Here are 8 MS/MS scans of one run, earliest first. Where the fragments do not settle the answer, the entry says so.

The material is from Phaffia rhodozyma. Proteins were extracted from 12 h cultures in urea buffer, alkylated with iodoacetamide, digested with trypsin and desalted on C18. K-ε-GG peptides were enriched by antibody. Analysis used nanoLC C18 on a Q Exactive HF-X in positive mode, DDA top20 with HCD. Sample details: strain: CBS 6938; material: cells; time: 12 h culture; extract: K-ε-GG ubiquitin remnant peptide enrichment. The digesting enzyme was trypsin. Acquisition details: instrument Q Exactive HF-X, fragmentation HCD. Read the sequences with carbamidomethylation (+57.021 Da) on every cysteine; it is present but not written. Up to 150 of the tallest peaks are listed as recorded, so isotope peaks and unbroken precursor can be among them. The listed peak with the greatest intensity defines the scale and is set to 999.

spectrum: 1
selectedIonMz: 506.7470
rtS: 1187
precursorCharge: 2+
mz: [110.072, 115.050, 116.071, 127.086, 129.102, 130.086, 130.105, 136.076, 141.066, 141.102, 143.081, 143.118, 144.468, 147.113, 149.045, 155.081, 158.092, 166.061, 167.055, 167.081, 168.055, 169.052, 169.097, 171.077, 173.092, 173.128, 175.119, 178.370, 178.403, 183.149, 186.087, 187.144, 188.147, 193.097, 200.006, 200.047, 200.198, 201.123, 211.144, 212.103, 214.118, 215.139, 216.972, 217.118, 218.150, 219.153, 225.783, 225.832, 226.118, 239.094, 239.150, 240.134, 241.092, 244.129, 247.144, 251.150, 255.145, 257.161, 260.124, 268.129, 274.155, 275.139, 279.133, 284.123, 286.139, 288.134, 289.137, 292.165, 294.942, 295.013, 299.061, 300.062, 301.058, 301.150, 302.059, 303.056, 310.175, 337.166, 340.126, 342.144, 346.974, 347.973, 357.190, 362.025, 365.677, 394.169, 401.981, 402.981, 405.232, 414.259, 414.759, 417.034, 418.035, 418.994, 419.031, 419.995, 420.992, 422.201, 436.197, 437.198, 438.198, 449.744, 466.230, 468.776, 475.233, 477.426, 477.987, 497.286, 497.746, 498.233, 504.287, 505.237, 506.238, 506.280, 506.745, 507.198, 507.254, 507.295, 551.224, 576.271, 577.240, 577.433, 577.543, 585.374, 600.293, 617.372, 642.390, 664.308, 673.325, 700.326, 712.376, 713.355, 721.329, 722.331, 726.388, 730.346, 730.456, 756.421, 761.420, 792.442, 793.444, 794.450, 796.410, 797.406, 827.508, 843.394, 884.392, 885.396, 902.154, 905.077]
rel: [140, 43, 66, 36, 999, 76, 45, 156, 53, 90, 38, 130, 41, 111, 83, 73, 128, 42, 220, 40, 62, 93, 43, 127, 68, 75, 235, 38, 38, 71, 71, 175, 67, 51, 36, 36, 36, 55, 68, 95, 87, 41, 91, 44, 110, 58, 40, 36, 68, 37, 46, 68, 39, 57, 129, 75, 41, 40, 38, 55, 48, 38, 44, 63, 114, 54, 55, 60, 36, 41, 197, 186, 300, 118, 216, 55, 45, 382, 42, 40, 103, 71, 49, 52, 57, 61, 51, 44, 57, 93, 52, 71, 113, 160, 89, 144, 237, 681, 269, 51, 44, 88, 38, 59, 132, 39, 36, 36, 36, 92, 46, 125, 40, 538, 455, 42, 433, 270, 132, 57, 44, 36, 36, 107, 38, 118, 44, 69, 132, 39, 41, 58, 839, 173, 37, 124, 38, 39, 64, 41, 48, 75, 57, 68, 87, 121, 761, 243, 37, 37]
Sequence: KYGIDTCR (very high, 99%)
Explained peaks: 136.076: imm(Y); 158.092: y1-17; 175.119: y1; 274.155: b2-18; 275.139: b2-17; 286.139: int(GID); 292.165: b2; 436.197: y3; 437.198: y3 isotope; 497.746: prec-18^2; 498.233: prec-17^2; 506.745: prec^2; 551.224: y4; 664.308: y5; 721.329: y6; 722.331: y6 isotope; 884.392: y7; 885.396: y7 isotope

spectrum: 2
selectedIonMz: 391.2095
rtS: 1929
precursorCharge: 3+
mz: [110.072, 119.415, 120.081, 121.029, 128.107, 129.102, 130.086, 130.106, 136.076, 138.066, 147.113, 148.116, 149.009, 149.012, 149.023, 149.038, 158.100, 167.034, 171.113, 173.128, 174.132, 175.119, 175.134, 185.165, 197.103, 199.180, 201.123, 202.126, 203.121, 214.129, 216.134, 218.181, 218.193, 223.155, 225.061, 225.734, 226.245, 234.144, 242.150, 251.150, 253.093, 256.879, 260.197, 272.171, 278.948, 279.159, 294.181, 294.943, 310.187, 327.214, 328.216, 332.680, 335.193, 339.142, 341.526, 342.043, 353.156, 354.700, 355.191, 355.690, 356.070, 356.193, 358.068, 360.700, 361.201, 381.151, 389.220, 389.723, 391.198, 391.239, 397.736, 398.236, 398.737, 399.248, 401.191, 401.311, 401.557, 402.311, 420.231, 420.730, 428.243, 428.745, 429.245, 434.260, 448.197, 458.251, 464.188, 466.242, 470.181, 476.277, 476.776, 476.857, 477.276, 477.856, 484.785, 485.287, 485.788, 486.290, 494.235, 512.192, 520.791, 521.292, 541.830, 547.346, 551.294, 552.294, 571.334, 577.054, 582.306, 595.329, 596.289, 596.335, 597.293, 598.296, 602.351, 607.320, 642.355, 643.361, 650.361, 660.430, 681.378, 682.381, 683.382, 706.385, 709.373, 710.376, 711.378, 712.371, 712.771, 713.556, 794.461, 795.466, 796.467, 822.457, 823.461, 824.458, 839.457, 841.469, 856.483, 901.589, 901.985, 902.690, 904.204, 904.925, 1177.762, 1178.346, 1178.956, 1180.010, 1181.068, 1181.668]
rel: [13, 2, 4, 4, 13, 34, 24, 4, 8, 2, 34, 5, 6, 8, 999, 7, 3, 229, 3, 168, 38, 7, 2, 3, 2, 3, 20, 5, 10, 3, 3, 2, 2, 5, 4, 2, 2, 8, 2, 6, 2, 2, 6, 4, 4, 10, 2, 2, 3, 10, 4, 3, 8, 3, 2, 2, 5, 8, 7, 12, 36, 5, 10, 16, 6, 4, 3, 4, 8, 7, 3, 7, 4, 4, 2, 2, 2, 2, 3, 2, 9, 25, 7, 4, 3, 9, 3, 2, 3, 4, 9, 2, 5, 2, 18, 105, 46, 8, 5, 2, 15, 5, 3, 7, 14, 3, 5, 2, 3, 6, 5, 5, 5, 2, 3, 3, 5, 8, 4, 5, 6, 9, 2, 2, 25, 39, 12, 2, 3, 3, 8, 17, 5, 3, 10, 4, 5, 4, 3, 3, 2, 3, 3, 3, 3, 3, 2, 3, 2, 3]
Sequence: MGADHIIVTSK (low, 60%)
Explained peaks: 110.072: imm(H); 129.102: y1-18; 130.086: y1-17; 130.106: y1-18 isotope; 147.113: y1; 148.116: y1 isotope; 216.134: y2-18; 234.144: y2; 335.193: y3; 399.248: y7^2; 434.260: y4; 512.192: b5; 520.791: y10^2; 521.292: y10^2 isotope; 547.346: y5; 660.430: y6

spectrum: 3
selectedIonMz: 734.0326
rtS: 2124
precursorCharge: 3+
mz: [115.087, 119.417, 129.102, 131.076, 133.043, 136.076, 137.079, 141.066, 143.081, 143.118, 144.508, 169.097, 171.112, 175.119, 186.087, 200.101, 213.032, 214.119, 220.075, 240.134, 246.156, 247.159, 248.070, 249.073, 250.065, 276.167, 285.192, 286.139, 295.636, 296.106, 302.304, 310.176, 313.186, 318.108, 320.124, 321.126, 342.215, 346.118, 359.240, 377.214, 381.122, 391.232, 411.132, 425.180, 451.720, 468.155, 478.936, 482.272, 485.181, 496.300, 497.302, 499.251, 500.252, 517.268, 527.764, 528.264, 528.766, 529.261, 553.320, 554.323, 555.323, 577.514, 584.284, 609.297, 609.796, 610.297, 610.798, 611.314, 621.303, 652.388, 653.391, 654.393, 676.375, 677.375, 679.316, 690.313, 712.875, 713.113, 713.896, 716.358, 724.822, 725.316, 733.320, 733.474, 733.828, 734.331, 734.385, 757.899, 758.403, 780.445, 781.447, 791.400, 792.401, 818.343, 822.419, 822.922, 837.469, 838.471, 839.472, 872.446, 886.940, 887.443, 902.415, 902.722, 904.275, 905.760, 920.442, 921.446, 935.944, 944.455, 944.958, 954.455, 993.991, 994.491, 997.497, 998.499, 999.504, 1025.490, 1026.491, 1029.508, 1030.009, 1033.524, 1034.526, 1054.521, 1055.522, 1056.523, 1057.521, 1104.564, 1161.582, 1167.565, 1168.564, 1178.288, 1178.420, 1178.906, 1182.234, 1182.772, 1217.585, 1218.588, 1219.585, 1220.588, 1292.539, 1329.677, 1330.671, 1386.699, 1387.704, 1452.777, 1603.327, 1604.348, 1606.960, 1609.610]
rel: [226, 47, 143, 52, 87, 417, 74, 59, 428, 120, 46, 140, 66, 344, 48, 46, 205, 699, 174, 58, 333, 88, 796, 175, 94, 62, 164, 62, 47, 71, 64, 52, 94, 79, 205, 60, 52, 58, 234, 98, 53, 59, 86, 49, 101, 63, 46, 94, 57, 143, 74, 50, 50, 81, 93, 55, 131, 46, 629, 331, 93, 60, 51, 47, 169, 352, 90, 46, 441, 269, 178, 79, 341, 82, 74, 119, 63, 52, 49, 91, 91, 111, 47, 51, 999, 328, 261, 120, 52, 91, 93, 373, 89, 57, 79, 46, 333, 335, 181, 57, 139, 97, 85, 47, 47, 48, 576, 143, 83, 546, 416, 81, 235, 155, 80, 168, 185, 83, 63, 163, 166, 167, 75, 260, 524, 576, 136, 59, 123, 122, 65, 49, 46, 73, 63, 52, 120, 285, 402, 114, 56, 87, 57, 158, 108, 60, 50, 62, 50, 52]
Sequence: AAAVDEEKGPAGAIEDGK(+114.04)TTR (very high, 99%)
Explained peaks: 115.087: a2; 143.081: b2; 175.119: y1; 200.101: int(AGA); 214.119: b3; 276.167: y2; 285.192: a4; 286.139: int(AVD); 310.176: y4^2; 313.186: b4; 377.214: y3; 451.720: y7-18^2; 517.268: y8^2; 584.284: b13^2; 676.375: y5; 677.375: y5 isotope; 757.899: y14^2; 758.403: y14^2 isotope; 791.400: y6; 792.401: y6 isotope; 822.419: y15^2; 822.922: y15^2 isotope; 886.940: y16^2; 887.443: y16^2 isotope; 920.442: y7; 921.446: y7 isotope; 935.944: y17-17^2; 944.455: y17^2; 944.958: y17^2 isotope; 954.455: b19-17^2; 993.991: y18^2; 994.491: y18^2 isotope; 1029.508: y19^2; 1030.009: y19^2 isotope; 1033.524: y8; 1034.526: y8 isotope; 1056.523: y20-17^2; 1104.564: y9; 1161.582: y10; 1167.565: b13; 1168.564: b13 isotope; 1329.677: y12; 1330.671: y12 isotope; 1386.699: y13; 1387.704: y13 isotope

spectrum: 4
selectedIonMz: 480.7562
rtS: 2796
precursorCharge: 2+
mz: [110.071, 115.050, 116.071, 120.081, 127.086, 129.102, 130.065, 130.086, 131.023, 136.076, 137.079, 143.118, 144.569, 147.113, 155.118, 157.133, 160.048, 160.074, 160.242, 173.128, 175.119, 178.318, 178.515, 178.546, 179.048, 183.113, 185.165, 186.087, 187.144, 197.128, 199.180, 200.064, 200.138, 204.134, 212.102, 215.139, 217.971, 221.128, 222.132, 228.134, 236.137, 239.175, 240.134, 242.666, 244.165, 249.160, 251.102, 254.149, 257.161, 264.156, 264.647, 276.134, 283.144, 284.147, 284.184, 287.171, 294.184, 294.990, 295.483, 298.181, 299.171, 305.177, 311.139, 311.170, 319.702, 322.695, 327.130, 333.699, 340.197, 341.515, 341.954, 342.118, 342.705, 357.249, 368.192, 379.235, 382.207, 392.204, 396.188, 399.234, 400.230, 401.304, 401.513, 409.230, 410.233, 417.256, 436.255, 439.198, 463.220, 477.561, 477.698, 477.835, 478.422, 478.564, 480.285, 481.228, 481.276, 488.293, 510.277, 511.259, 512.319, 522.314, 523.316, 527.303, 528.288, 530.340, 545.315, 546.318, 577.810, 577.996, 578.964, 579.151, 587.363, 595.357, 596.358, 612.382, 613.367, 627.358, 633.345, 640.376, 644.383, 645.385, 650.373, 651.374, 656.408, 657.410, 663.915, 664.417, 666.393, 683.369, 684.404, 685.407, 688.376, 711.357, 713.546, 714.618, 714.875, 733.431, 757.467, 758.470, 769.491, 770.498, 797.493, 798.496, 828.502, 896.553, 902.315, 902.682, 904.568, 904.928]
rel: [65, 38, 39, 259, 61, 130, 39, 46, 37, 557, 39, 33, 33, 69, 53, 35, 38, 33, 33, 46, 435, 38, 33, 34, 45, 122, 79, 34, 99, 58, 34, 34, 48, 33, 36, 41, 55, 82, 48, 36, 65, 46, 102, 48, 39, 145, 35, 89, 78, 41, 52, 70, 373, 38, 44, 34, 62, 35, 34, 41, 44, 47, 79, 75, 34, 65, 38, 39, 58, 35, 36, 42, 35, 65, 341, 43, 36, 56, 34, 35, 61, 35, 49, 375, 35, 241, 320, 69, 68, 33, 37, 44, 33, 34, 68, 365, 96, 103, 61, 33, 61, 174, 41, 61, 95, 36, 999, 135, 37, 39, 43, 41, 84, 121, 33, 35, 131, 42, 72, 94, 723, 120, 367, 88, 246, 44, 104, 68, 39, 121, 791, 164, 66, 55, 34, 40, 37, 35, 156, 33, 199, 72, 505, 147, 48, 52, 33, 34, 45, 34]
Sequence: YFQLPHR (moderate, 80%)
Explained peaks: 110.071: imm(H); 120.081: imm(F); 136.076: imm(Y); 137.079: imm(Y) isotope; 175.119: y1; 283.144: a2; 284.147: a2 isotope; 311.139: b2; 392.204: y3-17; 409.230: y3; 410.233: y3 isotope; 439.198: b3; 522.314: y4; 523.316: y4 isotope; 633.345: y5-17; 650.373: y5; 651.374: y5 isotope

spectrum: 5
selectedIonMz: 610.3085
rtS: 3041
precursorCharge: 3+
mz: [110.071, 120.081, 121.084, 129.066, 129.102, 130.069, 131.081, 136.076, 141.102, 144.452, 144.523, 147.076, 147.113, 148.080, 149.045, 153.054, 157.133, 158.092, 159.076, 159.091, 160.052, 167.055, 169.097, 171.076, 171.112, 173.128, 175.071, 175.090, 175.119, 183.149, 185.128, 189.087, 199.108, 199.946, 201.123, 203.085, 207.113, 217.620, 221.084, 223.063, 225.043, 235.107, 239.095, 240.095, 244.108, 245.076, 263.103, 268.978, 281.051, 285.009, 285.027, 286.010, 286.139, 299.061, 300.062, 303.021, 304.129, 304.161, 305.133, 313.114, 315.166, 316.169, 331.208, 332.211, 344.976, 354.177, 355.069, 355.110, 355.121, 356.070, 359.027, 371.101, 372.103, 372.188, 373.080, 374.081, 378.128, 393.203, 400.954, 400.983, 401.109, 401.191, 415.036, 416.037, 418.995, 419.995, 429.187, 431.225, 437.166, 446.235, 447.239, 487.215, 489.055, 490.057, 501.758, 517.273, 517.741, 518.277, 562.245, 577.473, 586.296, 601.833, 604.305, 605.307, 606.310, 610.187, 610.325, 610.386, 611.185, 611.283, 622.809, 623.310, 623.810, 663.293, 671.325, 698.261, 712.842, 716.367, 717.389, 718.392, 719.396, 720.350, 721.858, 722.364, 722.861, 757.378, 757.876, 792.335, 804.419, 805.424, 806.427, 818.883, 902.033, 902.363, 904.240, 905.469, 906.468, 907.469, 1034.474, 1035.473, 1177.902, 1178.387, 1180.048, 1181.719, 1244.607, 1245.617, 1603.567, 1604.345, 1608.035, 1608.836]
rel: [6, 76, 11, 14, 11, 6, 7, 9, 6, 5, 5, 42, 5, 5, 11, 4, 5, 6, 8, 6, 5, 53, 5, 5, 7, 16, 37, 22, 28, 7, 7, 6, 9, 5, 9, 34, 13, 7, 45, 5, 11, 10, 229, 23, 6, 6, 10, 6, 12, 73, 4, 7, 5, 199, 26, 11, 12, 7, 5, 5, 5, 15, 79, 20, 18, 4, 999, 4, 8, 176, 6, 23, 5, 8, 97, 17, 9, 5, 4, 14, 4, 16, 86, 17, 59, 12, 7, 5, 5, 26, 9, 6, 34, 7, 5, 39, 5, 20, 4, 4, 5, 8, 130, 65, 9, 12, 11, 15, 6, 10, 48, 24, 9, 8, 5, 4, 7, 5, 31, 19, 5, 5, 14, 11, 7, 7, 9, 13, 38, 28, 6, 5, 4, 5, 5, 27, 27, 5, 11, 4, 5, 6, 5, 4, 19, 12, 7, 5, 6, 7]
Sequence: MAIAPTPIK(+114.04)ETEEER (high, 90%)
Explained peaks: 158.092: y1-17; 175.090: a2; 175.119: y1; 203.085: b2; 304.161: y2; 316.169: b3; 517.741: y7^2; 562.245: y4; 604.305: prec-18^3; 622.809: y9^2; 623.310: y9^2 isotope; 623.810: y9^2 2nd isotope; 663.293: y5; 721.858: y11^2; 722.364: y11^2 isotope; 722.861: y11^2 2nd isotope; 757.378: y12^2; 757.876: y12^2 isotope; 792.335: y6; 1034.474: y7; 1035.473: y7 isotope; 1244.607: y9; 1245.617: y9 isotope

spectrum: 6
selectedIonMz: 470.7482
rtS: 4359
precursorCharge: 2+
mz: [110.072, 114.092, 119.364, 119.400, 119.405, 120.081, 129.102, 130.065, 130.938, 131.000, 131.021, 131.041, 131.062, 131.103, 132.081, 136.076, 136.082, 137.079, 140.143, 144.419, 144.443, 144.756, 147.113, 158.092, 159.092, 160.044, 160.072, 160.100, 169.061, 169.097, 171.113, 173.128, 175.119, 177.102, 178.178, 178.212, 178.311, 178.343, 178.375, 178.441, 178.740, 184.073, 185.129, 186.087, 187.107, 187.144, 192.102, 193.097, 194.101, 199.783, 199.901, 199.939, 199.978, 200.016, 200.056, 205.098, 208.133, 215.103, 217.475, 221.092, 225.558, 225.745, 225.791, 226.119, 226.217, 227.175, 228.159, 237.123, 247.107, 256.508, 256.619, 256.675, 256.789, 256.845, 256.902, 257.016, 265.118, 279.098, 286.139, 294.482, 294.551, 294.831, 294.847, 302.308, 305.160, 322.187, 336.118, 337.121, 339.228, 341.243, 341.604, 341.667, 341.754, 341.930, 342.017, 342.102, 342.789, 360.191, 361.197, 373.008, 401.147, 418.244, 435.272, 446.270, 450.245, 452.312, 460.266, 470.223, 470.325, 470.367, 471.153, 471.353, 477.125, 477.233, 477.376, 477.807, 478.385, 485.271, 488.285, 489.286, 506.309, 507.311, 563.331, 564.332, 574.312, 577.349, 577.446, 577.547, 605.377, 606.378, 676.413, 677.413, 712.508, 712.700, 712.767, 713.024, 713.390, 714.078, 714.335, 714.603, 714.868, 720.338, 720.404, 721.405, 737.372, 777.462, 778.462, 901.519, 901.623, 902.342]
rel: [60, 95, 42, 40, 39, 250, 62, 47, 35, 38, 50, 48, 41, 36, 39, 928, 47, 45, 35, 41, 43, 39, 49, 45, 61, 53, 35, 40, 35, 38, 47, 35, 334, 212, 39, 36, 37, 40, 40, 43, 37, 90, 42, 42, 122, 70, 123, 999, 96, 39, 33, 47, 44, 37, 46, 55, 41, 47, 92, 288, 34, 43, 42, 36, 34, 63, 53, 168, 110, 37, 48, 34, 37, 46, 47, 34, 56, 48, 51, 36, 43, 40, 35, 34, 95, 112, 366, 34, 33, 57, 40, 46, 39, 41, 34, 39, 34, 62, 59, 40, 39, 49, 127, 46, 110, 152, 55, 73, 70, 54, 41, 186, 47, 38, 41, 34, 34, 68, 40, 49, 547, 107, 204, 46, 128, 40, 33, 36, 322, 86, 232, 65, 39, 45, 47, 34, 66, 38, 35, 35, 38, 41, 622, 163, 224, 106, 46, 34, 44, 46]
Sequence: GYDVALFR (very high, 99%)
Explained peaks: 120.081: imm(F); 136.076: imm(Y); 137.079: imm(Y) isotope; 158.092: y1-17; 171.113: int(VA); 175.119: y1; 185.129: int(AL); 187.107: int(DV-28); 193.097: a2; 194.101: a2 isotope; 215.103: int(DV); 221.092: b2; 279.098: int(YD); 286.139: int(DVA); 305.160: y2-17; 322.187: y2; 336.118: b3; 337.121: b3 isotope; 418.244: y3-17; 435.272: y3; 489.286: y4-17; 506.309: y4; 507.311: y4 isotope; 605.377: y5; 606.378: y5 isotope; 720.404: y6; 721.405: y6 isotope

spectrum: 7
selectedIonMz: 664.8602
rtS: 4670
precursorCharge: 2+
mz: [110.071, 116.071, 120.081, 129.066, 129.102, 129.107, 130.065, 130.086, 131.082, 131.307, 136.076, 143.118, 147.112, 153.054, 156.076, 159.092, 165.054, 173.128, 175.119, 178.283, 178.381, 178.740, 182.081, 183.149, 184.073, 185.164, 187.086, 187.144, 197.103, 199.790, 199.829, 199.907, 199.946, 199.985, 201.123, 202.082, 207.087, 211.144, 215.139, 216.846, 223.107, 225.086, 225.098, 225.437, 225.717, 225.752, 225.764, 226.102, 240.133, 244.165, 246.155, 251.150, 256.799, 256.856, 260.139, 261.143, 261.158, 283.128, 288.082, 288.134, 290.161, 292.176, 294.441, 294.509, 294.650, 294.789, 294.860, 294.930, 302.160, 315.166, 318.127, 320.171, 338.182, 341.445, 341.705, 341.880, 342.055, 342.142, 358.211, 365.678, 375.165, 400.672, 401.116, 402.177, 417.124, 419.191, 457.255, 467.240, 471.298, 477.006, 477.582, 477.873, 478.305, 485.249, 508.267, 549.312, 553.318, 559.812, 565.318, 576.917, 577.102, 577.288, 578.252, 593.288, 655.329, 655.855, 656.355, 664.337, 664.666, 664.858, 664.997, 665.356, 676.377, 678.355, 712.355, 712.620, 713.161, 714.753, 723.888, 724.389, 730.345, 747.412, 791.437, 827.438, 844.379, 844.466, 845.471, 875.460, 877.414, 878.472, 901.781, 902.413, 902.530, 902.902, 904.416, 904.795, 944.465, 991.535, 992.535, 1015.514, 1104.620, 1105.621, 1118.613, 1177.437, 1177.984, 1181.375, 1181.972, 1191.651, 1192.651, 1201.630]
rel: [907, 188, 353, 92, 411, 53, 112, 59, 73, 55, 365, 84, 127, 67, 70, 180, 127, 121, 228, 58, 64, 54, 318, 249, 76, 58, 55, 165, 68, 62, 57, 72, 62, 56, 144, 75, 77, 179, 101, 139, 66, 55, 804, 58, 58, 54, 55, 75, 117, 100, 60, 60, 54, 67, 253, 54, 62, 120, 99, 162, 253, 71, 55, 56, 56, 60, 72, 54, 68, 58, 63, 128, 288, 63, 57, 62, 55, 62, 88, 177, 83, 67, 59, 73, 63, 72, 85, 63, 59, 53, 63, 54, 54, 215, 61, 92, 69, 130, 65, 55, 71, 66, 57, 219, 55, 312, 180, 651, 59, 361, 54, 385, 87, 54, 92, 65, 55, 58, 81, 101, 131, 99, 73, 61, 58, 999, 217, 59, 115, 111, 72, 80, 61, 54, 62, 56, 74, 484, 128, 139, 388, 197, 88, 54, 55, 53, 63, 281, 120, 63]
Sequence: HSIFPAGPSFIR (very high, 99%)
Explained peaks: 110.071: imm(H); 120.081: imm(F); 175.119: y1; 197.103: a2; 207.087: b2-18; 225.098: b2; 320.171: b3-18; 338.182: b3; 358.211: int(IFP); 457.255: a4; 467.240: b4-18; 485.249: b4; 655.855: prec-18^2; 656.355: prec-18^2 isotope; 664.858: prec^2; 665.356: prec^2 isotope; 676.377: y6; 747.412: y7; 827.438: y8-17; 844.466: y8; 845.471: y8 isotope; 991.535: y9; 992.535: y9 isotope; 1104.620: y10; 1105.621: y10 isotope; 1191.651: y11; 1192.651: y11 isotope

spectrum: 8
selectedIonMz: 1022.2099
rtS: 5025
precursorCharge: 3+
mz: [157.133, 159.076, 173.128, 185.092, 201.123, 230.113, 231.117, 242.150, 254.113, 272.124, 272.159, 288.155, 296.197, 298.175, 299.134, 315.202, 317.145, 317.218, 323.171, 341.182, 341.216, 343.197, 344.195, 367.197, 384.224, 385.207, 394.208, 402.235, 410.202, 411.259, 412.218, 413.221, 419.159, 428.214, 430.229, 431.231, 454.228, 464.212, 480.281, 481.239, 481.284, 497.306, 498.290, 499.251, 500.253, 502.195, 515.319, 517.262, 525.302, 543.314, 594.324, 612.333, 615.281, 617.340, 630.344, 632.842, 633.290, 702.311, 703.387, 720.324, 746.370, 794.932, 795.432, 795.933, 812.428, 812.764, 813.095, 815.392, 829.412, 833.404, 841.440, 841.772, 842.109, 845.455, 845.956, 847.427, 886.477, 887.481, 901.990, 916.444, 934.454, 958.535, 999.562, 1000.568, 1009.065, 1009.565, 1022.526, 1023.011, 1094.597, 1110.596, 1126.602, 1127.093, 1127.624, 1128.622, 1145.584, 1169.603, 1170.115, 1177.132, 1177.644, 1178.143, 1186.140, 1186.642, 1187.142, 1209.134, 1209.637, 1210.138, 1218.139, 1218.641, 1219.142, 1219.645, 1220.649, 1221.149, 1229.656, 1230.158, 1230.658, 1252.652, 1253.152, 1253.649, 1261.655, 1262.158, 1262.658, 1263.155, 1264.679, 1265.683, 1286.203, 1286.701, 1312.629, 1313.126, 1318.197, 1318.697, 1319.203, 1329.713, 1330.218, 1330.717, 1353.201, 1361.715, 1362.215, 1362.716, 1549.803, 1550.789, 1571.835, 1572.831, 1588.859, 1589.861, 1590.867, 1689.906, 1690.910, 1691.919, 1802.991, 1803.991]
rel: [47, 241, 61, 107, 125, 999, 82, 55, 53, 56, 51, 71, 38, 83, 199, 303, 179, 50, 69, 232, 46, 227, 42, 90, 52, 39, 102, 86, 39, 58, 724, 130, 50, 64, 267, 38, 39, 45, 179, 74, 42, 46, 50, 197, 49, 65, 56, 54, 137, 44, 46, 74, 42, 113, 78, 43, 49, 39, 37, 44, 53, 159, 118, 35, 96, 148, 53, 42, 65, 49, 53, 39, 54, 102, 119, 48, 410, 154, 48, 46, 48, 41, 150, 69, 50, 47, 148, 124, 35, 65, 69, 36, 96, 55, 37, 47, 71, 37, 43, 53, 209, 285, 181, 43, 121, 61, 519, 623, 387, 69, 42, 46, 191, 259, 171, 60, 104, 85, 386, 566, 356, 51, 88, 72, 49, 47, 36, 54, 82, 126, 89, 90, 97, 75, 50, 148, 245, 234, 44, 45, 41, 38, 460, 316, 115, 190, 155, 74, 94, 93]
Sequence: TGAISISPSSM(+15.99)TLLTPNLHQLPTAHYGLK (very high, 99%)
Explained peaks: 159.076: b2; 173.128: int(IS-28); 185.092: int(SP); 201.123: int(IS); 230.113: b3; 231.117: b3 isotope; 242.150: int(QL); 254.113: int(SPS-18); 272.124: int(SPS); 272.159: int(AIS); 288.155: int(SIS); 298.175: int(ISP); 315.202: a4; 317.218: y3; 343.197: b4; 385.207: int(SISP); 402.235: a5; 412.218: b5-18; 413.221: b5-18 isotope; 419.159: int(PSSM(+15.99)); 430.229: b5; 431.231: b5 isotope; 480.281: y4; 481.284: y4 isotope; 515.319: a6; 525.302: b6-18; 543.314: b6; 612.333: b7-18; 617.340: y5; 630.344: b7; 632.842: y11^2; 633.290: int(PSSM(+15.99)TL); 703.387: int(PNLHQL); 794.932: y14^2; 795.432: y14^2 isotope; 795.933: y14^2 2nd isotope; 845.455: y15^2; 845.956: y15^2 isotope; 886.477: y8; 887.481: y8 isotope; 901.990: y16^2; 958.535: y17^2; 999.562: y9; 1000.568: y9 isotope; 1009.065: y18^2; 1009.565: y18^2 isotope; 1110.596: y10-17; 1127.624: y10; 1128.622: y10 isotope; 1169.603: y21^2; 1170.115: y21^2 isotope; 1186.140: y22-64^2; 1186.642: y22-64^2 isotope; 1187.142: y22-64^2 2nd isotope; 1209.134: y22-18^2; 1209.637: y22-17^2; 1210.138: y22-17^2 isotope; 1218.139: y22^2; 1218.641: y22^2 isotope; 1219.142: y22^2 2nd isotope; 1219.645: y22^2 3rd isotope; 1229.656: y23-64^2; 1230.158: y23-64^2 isotope; 1230.658: y23-64^2 2nd isotope; 1252.652: y23-18^2; 1253.152: y23-17^2; 1253.649: y23-17^2 isotope; 1261.655: y23^2; 1262.158: y23^2 isotope; 1262.658: y23^2 2nd isotope; 1263.155: y23^2 3rd isotope; 1264.679: y11; 1265.683: y11 isotope; 1286.203: y24-64^2; 1286.701: y24-64^2 isotope; 1318.197: y24^2; 1318.697: y24^2 isotope; 1319.203: y24^2 2nd isotope; 1329.713: y25-64^2; 1330.218: y25-64^2 isotope; 1330.717: y25-64^2 2nd isotope; 1353.201: y25-17^2; 1361.715: y25^2; 1362.215: y25^2 isotope; 1362.716: y25^2 2nd isotope; 1571.835: y14-17; 1572.831: y14-17 isotope; 1588.859: y14; 1589.861: y14 isotope; 1590.867: y14 2nd isotope; 1689.906: y15; 1690.910: y15 isotope; 1691.919: y15 2nd isotope; 1802.991: y16; 1803.991: y16 isotope